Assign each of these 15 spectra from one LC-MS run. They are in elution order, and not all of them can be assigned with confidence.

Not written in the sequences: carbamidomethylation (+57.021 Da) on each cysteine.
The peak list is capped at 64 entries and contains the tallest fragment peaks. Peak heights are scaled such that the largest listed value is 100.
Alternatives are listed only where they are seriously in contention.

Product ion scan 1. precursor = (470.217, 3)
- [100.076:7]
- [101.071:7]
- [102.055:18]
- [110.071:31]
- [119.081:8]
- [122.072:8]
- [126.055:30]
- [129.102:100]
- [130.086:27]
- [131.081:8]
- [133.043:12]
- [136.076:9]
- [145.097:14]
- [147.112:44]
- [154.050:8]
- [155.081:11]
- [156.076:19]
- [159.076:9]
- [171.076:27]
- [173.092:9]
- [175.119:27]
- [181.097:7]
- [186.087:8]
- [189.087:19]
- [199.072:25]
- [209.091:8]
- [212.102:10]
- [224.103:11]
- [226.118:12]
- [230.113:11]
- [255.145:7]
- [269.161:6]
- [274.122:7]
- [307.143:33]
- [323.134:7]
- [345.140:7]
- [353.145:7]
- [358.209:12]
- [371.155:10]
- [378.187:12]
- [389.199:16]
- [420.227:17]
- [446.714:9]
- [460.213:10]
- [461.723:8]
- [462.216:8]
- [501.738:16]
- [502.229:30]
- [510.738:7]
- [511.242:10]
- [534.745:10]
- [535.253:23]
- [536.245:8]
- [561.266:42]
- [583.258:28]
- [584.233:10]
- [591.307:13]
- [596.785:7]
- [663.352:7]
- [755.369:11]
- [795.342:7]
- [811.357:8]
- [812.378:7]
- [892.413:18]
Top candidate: ESATQDNKDICK, 99%
Molecular formula: C55H93N17O24S; Intensity explained: 50%; Protein match: E3 SUMO-protein ligase RanBP2 (Ranbp2, Q9ERU9)
Assigned peaks:
mz,ion
147.112,y1
307.143,y2
420.227,y3
535.253,y4
663.352,y5
389.199,y6++
892.413,y7
446.714,y7++
510.738,y8++
561.266,y9++
596.785,y10++
129.102,y1-H2O
130.086,y1-NH3
501.738,y8-H2O++
502.229,y8-NH3++
199.072,b2-H2O
371.155,b4-H2O
102.055,a1
189.087,a2
345.140,int. TQD
101.071,Imm-Q
133.043,Imm-C(cam)

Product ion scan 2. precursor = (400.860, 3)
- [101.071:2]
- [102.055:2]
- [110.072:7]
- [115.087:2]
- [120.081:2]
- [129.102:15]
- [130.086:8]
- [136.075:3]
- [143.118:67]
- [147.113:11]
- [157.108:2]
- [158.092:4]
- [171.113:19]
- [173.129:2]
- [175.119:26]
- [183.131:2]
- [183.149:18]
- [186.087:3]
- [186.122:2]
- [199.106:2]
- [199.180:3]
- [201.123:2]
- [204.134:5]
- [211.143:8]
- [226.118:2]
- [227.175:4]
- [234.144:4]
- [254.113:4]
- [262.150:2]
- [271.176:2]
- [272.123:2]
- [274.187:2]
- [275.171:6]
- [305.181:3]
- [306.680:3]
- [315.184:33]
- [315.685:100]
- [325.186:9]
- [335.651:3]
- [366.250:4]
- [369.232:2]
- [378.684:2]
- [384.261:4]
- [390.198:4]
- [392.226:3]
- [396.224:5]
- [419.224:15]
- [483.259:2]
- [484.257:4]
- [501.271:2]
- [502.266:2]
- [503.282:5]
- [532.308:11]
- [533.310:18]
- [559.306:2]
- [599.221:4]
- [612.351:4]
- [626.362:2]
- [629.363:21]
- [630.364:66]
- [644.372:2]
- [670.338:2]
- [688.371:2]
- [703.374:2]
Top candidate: ANHM[+15.9949]EVLDAGK, 90%
Molecular formula: C49H81N15O18S; Intensity explained: 13%; Protein match: Purine nucleoside phosphorylase (Pnp, P23492)
Assigned peaks:
mz,ion
147.113,y1
204.134,y2
275.171,y3
390.198,y4
503.282,y5
186.087,b2
599.221,b5
129.102,y1-H2O
130.086,y1-NH3
186.122,y2-H2O
158.092,a2
102.055,Imm-E
110.072,Imm-H
Probable second peptide in the scan: AVPLNASK [z=2] - b2 171.113, y2 234.144, y3 305.181, y4 419.224, y5 532.308, y6 629.363

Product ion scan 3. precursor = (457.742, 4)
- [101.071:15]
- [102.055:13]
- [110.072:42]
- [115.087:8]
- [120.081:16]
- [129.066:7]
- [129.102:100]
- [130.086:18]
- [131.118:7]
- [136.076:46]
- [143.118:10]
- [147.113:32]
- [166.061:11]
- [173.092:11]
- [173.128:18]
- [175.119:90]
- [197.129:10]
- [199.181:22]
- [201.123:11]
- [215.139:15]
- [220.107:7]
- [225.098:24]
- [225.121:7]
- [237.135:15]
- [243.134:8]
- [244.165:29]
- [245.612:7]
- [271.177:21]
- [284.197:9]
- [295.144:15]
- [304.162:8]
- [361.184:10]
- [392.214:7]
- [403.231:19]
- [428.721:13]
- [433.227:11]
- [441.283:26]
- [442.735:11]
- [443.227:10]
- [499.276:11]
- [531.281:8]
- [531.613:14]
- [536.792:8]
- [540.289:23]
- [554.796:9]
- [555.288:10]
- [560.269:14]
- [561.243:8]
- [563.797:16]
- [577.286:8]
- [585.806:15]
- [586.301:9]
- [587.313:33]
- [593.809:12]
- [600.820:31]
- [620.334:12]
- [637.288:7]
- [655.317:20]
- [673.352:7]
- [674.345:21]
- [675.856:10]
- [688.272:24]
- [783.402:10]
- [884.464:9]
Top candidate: VHSHQIELTKDHVER, 99%
Molecular formula: C78H126N26O25; Intensity explained: 38%; Protein match: Phospholipid-transporting ATPase 11C (Atp11c, Q9QZW0)
Assigned peaks:
mz,ion
175.119,y1
304.162,y2
403.231,y3
540.289,y4
655.317,y5
783.402,y6
392.214,y6++
884.464,y7
442.735,y7++
499.276,y8++
563.797,y9++
620.334,y10++
531.281,y13+++
237.135,b2
295.144,b5++
587.313,b10++
554.796,y9-H2O++
555.288,y9-NH3++
675.856,y11-NH3++
101.071,Imm-Q
102.055,Imm-E
110.072,Imm-H
531.613,y13+++ M+1

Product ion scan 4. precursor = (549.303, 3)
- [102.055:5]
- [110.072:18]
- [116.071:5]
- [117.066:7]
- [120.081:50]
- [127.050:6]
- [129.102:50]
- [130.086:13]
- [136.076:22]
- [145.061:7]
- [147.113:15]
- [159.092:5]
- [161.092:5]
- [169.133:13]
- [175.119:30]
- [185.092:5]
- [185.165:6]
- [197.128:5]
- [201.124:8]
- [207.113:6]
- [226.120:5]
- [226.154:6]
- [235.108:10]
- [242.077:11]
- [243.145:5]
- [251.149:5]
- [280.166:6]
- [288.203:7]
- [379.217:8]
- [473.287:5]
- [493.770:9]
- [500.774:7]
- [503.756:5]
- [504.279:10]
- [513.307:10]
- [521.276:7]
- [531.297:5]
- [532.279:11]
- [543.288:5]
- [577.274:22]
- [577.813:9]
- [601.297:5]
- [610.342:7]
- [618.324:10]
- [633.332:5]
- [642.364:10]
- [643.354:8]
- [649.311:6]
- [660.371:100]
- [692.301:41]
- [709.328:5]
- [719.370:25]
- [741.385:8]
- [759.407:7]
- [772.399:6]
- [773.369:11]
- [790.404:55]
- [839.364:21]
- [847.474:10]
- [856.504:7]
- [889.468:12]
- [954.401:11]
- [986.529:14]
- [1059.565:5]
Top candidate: KPSLSFPVATNNKDK, 99%
Molecular formula: C73H120N20O23; Intensity explained: 62%
Assigned peaks:
mz,ion
147.113,y1
504.279,y4
618.324,y5
719.370,y6
790.404,y7
889.468,y8
986.529,y9
493.770,y9++
759.407,y14++
226.154,b2
513.307,b5
660.371,b6
379.217,b7++
856.504,b8
129.102,y1-H2O
130.086,y1-NH3
601.297,y5-NH3
772.399,y7-H2O
773.369,y7-NH3
642.364,b6-H2O
643.354,b6-NH3
741.385,b14-H2O++
543.288,precursor-H2O+++
169.133,int. PV-CO
185.092,int. PS
197.128,int. PV
201.124,int. SL
207.113,int. SF-CO
235.108,int. SF
243.145,int. NK
532.279,int. PSLSF
120.081,Imm-F

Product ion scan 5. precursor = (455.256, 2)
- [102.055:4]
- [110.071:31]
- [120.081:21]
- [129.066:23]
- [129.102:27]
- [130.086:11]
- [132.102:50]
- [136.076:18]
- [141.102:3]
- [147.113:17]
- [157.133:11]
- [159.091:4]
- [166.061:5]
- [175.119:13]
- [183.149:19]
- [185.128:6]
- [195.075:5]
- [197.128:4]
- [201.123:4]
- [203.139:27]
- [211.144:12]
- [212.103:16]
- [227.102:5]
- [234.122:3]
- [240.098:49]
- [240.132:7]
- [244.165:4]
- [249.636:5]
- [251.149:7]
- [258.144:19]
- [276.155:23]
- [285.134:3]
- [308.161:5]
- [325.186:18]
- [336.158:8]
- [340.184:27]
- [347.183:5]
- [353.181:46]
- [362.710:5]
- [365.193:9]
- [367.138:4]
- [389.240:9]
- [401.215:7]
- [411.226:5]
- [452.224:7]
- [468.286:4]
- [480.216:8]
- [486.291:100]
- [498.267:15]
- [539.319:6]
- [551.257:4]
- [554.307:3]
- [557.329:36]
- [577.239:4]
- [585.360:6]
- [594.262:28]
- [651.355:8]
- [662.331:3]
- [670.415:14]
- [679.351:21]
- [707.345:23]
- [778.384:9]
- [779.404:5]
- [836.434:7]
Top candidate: [-17.0265]-QQLAPLEK, 99%
Molecular formula: C41H68N10O13; Intensity explained: 53%; Protein match: Calcium uniporter protein, mitochondrial (Mcu, Q3UMR5)
Assigned peaks:
mz,ion
147.113,y1
276.155,y2
389.240,y3
486.291,y4
557.329,y5
670.415,y6
240.098,b2
353.181,b3
129.102,y1-H2O
130.086,y1-NH3
258.144,y2-H2O
468.286,y4-H2O
539.319,y5-H2O
336.158,b3-NH3
212.103,a2
325.186,a3
157.133,int. LA-CO
183.149,int. PL-CO
185.128,int. LA
211.144,int. PL
340.184,int. PLE
411.226,int. APLE
102.055,Imm-E

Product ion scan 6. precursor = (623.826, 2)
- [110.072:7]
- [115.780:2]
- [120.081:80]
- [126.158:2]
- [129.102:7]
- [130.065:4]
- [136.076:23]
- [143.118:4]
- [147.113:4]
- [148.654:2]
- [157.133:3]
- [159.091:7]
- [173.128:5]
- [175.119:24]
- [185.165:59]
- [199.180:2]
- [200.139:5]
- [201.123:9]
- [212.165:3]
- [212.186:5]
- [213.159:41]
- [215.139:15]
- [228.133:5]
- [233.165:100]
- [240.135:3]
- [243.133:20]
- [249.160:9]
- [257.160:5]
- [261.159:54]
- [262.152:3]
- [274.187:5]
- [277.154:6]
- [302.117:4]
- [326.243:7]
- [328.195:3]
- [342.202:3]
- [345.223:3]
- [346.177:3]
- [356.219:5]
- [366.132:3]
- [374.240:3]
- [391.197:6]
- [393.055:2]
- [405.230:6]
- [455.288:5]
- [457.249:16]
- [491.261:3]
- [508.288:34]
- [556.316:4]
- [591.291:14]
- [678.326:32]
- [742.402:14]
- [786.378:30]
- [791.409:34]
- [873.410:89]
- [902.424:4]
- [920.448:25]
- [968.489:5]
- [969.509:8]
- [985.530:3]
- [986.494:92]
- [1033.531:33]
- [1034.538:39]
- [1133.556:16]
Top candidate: LFLSYDYAVR, 99%
Molecular formula: C60H87N13O16; Intensity explained: 55%; Protein match: Prenylcysteine oxidase 1 (Pcyox1, Q9CQF9)
Assigned peaks:
mz,ion
175.119,y1
274.187,y2
345.223,y3
508.288,y4
786.378,y6
873.410,y7
986.494,y8
1133.556,y9
261.159,b2
374.240,b3
902.424,b7
257.160,y2-NH3
328.195,y3-NH3
491.261,y4-NH3
968.489,y8-H2O
233.165,a2
173.128,int. LS-CO
201.123,int. LS
366.132,int. SYD
120.081,Imm-F
136.076,Imm-Y
Probable second peptide in the scan: LVLELSGEMVR [z=2] - b2 213.159, b3 326.243, y3 405.230, b4 455.288, y5 591.291, y6 678.326, y7 791.409, y8 920.448, y9 1033.531

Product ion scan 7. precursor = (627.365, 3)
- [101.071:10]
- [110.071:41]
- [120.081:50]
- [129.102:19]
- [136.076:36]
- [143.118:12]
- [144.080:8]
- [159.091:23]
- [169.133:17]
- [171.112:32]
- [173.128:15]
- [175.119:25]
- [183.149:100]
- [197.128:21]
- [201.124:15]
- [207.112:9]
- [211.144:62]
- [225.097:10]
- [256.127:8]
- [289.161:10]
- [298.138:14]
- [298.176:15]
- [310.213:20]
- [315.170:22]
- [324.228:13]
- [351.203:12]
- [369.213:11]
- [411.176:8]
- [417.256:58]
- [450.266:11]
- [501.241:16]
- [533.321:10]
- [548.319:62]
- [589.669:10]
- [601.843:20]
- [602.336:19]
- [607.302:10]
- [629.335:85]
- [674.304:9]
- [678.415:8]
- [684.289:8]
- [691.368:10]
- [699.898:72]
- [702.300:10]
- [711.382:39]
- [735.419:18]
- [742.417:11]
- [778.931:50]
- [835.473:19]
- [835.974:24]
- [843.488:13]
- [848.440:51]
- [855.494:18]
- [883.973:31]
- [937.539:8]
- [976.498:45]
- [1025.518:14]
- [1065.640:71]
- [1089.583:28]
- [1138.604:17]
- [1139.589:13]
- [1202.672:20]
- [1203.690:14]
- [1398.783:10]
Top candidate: LPLSAPVLLQHYPLYR, 99%
Molecular formula: C91H142N22O21; Intensity explained: 56%; Protein match: Metallophosphoesterase 1 (Mppe1, Q80XL7)
Assigned peaks:
mz,ion
175.119,y1
548.319,y4
711.382,y5
848.440,y6
976.498,y7
1089.583,y8
1202.672,y9
601.843,y9++
1398.783,y11
699.898,y11++
735.419,y12++
778.931,y13++
835.473,y14++
589.669,y15+++
211.144,b2
324.228,b3
678.415,b7
183.149,a2
169.133,int. PV-CO
173.128,int. LS-CO
197.128,int. PV
201.124,int. LS
256.127,int. SAP
298.176,int. PLS
310.213,int. PVL
369.213,int. PLSA
101.071,Imm-Q
110.071,Imm-H
136.076,Imm-Y
835.974,y14++ M+1

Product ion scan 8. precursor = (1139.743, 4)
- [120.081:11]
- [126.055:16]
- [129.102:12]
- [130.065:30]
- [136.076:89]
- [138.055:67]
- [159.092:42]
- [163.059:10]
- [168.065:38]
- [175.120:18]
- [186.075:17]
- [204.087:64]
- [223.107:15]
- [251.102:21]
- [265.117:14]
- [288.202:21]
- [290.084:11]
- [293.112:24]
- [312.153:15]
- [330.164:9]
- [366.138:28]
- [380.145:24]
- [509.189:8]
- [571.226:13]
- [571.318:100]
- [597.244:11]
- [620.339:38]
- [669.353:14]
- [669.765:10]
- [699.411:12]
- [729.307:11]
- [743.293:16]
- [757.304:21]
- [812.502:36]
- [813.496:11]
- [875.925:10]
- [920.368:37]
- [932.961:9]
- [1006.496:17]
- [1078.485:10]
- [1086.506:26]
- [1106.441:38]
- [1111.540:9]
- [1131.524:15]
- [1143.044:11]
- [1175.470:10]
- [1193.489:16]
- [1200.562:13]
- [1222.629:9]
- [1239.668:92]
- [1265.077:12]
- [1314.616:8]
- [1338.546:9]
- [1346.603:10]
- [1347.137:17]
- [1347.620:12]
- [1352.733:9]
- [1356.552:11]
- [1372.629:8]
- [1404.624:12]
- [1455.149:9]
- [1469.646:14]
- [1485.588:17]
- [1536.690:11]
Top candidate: TM[+15.9949]GHQWYWSYEYTDYEDLCFDSYM[+15.9949]IPTNDLKPGELR, 99%
Molecular formula: C205H283N47O66S3; Intensity explained: 67%
Assigned peaks:
mz,ion
175.120,y1
288.202,y2
571.318,y5
699.411,y6
812.502,y7
1239.668,y11
620.339,y11++
1352.733,y12
932.961,y16++
1006.496,y17++
1086.506,y18++
1143.044,y19++
1200.562,y20++
1265.077,y21++
1346.603,y22++
571.226,b5
757.304,b6
920.368,b7
1106.441,b8
1193.489,b9
597.244,b9++
1356.552,b10
1485.588,b11
743.293,b11++
1222.629,y11-NH3
1314.616,y22-CH4SO++
1175.470,b9-H2O
1338.546,b10-H2O
669.765,b10-H2O++
729.307,a6
223.107,int. SY-CO
251.102,int. SY
265.117,int. YT
293.112,int. YE
380.145,int. SYE
509.189,int. EYTD
669.353,int. PTNDLK
120.081,Imm-F
136.076,Imm-Y
159.092,Imm-W

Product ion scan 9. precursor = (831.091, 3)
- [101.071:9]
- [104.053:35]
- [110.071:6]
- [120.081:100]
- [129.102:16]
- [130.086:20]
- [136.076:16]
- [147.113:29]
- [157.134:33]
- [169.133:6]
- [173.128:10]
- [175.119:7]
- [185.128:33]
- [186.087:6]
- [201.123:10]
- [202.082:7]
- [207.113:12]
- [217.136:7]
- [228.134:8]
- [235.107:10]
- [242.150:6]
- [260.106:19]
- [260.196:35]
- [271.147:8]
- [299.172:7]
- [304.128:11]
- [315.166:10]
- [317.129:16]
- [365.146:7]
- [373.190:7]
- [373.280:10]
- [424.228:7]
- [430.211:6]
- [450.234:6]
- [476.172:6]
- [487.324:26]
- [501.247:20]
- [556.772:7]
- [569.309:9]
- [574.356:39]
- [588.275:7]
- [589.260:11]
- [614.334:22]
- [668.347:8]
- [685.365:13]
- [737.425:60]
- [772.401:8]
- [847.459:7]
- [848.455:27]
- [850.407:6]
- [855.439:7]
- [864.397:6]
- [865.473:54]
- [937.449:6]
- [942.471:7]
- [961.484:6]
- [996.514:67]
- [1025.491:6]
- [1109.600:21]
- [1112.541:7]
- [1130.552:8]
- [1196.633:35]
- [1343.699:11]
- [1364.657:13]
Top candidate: ALMGQLASTSTSFSLMQYSNILK, 99%
Molecular formula: C109H179N27O35S2; Intensity explained: 87%; Protein match: Integrin alpha-D (Itgad, Q3V0T4)
Assigned peaks:
mz,ion
147.113,y1
260.196,y2
373.280,y3
487.324,y4
574.356,y5
737.425,y6
865.473,y7
996.514,y8
1109.600,y9
1196.633,y10
1343.699,y11
185.128,b2
373.190,b4
501.247,b5
614.334,b6
685.365,b7
772.401,b8
129.102,y1-H2O
130.086,y1-NH3
847.459,y7-H2O
848.455,y7-NH3
668.347,b7-NH3
855.439,b9-H2O
942.471,b10-H2O
1130.552,b12-H2O
1364.657,b14-H2O
157.134,a2
173.128,int. SL-CO
186.087,int. GQ
201.123,int. SL
202.082,int. SN
207.113,int. SF-CO
228.134,int. NI
235.107,int. SF
242.150,int. QL
260.106,int. MQ
299.172,int. GQL
315.166,int. SNI
317.129,int. MGQ
365.146,int. YSN
430.211,int. LMGQ
101.071,Imm-Q
104.053,Imm-M
120.081,Imm-F
136.076,Imm-Y

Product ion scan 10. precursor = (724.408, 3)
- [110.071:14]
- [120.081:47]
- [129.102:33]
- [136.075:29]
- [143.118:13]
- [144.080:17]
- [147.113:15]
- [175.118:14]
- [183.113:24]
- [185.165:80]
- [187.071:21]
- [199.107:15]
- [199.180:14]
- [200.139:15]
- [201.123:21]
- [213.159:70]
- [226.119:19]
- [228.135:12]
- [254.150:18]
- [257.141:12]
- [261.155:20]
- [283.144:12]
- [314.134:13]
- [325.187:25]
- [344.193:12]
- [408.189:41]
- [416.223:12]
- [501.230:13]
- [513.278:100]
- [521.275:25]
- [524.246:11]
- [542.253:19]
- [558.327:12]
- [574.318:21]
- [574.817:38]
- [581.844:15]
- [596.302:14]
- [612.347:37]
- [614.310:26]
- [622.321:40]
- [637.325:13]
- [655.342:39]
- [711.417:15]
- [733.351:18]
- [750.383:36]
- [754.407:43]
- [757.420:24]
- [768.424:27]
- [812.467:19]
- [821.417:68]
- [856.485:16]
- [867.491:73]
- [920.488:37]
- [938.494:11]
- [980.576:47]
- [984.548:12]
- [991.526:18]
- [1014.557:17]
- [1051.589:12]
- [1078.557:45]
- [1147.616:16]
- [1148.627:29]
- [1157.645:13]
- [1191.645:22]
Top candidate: LVIGGAGGELIISAVAQTIM[+15.9949]NK, 99%
Molecular formula: C95H167N25O30S; Intensity explained: 53%; Protein match: Glutathione hydrolase 5 proenzyme (Ggt5, Q9Z2A9)
Assigned peaks:
mz,ion
147.113,y1
261.155,y2
408.189,y3
521.275,y4
622.321,y5
750.383,y6
821.417,y7
920.488,y8
991.526,y9
1078.557,y10
1191.645,y11
213.159,b2
754.407,b9
867.491,b10
980.576,b11
129.102,y1-H2O
344.193,y3-CH4SO
558.327,y5-CH4SO
733.351,y6-NH3
757.420,y7-CH4SO
856.485,y8-CH4SO
1014.557,y10-CH4SO
185.165,a2
183.113,int. IS-H2O
187.071,int. GE
201.123,int. IS
228.135,int. IGG

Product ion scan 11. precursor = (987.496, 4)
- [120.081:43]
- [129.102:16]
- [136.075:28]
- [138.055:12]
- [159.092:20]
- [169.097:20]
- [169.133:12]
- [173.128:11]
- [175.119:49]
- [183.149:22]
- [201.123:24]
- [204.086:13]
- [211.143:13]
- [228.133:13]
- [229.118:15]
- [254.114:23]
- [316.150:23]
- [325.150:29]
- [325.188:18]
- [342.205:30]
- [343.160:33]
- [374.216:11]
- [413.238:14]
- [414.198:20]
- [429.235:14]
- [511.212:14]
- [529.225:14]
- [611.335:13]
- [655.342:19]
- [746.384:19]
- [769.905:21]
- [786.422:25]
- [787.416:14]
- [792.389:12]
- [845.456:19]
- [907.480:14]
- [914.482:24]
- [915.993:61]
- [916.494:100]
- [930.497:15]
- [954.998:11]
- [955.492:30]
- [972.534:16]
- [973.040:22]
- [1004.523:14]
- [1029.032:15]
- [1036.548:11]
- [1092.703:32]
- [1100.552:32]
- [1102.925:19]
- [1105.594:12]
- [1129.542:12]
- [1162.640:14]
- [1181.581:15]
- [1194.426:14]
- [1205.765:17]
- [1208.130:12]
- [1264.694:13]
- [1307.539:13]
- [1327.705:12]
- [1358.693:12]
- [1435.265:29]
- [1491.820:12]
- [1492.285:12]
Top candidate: ECGSDGICISDLILDVQQLPAIQTQSFIVSNQNKR, 90%
Molecular formula: C167H276N48O58S2; Intensity explained: 35%; Protein match: Integrin alpha-2 (Itga2, Q62469)
Assigned peaks:
mz,ion
175.119,y1
746.384,y6
845.456,y7
1105.594,y9
915.993,y16++
972.534,y17++
1036.548,y18++
1194.426,b11
1307.539,b12
907.480,y16-NH3++
316.150,int. ISD
343.160,int. DVQ
429.235,int. ISDL
120.081,Imm-F
916.494,y16++ M+1
973.040,y17++ M+1

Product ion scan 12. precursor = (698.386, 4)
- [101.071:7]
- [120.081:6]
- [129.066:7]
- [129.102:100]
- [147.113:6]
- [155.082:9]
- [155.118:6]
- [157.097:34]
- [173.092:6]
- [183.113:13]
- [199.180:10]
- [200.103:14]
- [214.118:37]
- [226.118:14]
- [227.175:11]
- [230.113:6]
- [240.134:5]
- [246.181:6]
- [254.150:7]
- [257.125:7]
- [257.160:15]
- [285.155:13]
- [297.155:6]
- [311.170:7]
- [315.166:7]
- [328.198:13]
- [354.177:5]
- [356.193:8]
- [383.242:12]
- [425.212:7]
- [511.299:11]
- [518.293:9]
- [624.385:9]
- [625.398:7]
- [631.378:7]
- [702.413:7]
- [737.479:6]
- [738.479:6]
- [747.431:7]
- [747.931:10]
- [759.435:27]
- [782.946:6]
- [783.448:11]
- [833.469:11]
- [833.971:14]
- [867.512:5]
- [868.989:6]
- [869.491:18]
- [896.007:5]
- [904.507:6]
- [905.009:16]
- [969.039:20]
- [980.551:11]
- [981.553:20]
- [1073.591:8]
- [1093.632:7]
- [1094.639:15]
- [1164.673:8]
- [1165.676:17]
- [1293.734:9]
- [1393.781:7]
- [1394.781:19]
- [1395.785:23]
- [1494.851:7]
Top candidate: LLLYSNQLTSVDSGLLSNLGALTELR, 60%
Assigned peaks:
mz,ion
518.293,y4
631.378,y5
702.413,y6
759.435,y7
1073.591,y10
227.175,b2
199.180,a2
101.071,Imm-Q

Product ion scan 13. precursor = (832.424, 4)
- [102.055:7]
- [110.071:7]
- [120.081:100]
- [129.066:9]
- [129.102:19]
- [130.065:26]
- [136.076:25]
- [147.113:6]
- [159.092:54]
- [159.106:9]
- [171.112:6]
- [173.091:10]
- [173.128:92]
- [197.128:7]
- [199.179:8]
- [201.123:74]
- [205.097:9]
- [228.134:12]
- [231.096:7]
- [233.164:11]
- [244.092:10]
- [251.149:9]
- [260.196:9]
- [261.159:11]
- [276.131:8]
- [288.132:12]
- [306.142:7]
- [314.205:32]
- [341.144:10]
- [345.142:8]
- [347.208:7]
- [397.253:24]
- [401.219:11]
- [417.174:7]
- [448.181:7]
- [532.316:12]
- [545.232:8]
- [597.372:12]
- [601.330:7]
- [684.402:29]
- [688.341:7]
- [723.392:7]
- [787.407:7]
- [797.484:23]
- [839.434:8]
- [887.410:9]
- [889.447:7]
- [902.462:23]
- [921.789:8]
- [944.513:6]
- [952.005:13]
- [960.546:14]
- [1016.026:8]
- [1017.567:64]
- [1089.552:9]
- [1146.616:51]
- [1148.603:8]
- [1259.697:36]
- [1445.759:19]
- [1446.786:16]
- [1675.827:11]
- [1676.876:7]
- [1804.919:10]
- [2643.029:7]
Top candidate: SIIFASWTAGDFGAVGATEWLEGYLSSLHLK, 99%
Molecular formula: C156H228N36O45; Intensity explained: 83%; Protein match: Transferrin receptor protein 1 (Tfrc, Q62351)
Assigned peaks:
mz,ion
147.113,y1
260.196,y2
397.253,y3
597.372,y5
684.402,y6
797.484,y7
960.546,y8
1017.567,y9
1146.616,y10
1259.697,y11
1445.759,y12
723.392,y12++
902.462,y16++
952.005,y17++
1016.026,y19++
1089.552,y20++
201.123,b2
314.205,b3
532.316,b5
129.102,y1-H2O
601.330,b6-H2O
787.407,b7-H2O
173.128,a2
129.066,int. AG
171.112,int. AV
173.091,int. TA
205.097,int. FG
228.134,int. GAV
231.096,int. TE
233.164,int. IF-CO
244.092,int. AGD
251.149,int. LH
261.159,int. IF
276.131,int. FGA
288.132,int. WT
306.142,int. FAS
345.142,int. TAGD
417.174,int. TEW
102.055,Imm-E
110.071,Imm-H
120.081,Imm-F
136.076,Imm-Y
159.092,Imm-W

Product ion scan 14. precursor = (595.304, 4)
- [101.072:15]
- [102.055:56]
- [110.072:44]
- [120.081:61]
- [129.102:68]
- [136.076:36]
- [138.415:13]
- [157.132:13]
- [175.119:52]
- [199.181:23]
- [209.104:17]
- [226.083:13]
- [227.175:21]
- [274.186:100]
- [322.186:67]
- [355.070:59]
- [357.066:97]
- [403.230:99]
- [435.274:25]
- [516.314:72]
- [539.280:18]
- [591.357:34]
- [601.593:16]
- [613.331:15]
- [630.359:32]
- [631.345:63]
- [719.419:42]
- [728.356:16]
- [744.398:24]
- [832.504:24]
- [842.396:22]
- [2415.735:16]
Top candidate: LAHLGVQIKGEDEEDNNLEVR, 99%
Molecular formula: C100H164N30O37; Intensity explained: 64%; Protein match: Dolichyl-diphosphooligosaccharide--protein glycosyltransferase subunit 1 (Rpn1, Q91YQ5)
Assigned peaks:
mz,ion
175.119,y1
274.186,y2
403.230,y3
516.314,y4
630.359,y5
744.398,y6
322.186,b3
435.274,b4
591.357,b6
719.419,b7
832.504,b8
631.345,b12++
613.331,y5-NH3
842.396,y7-NH3
157.132,a2
209.104,int. AH
101.072,Imm-Q
102.055,Imm-E
110.072,Imm-H

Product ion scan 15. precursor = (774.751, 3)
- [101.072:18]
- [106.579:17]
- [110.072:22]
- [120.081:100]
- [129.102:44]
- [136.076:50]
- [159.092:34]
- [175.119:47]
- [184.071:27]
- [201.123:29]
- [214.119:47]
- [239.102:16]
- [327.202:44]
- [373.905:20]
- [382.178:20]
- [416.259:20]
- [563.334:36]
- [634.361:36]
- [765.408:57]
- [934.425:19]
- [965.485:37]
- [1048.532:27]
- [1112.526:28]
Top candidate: VNLVQLTVMVLM[+15.9949]EAMAFGAIR, 90%
Molecular formula: C103H176N26O28S3; Intensity explained: 63%; Protein match: Blood group Rh(D) polypeptide (Rhd, Q8CF94)
Assigned peaks:
mz,ion
175.119,y1
416.259,y4
563.334,y5
634.361,y6
765.408,y7
965.485,y9
1112.526,y10
214.119,b2
327.202,b3
201.123,int. TV
101.072,Imm-Q
120.081,Imm-F

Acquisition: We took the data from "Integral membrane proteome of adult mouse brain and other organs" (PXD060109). Derived from Mus musculus. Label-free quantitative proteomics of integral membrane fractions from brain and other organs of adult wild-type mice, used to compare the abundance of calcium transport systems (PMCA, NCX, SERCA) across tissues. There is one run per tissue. The sample: genotype: wild type; material: spleen; extract: integral membrane fraction (carbonate-extracted); time: adult. The digesting enzyme was trypsin.